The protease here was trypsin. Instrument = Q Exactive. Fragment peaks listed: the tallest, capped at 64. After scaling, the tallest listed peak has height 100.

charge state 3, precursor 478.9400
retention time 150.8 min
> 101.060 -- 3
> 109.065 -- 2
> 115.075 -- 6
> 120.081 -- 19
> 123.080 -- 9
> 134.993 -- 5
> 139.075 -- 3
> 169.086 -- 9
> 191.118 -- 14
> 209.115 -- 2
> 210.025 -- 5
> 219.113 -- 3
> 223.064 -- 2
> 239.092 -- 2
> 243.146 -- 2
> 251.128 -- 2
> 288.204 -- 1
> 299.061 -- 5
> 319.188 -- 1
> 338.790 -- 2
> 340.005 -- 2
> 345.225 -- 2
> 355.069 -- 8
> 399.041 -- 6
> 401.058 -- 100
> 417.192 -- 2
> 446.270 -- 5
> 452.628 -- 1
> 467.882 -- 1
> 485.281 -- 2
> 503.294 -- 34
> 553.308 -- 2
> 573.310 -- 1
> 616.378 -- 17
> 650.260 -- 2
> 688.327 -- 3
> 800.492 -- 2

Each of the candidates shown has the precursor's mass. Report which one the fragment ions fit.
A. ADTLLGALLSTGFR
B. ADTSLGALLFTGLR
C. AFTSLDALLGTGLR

The answer is AFTSLDALLGTGLR, option C.

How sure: probable, 90%
Assigned peaks: 120.081 is imm(F), 191.118 is a2, 219.113 is b2, 243.146 is y5-H2O++, 288.204 is y2, 345.225 is y3, 446.270 is y4, 485.281 is y5-H2O, 503.294 is y5, 616.378 is y6, 688.327 is b7-H2O, 800.492 is y8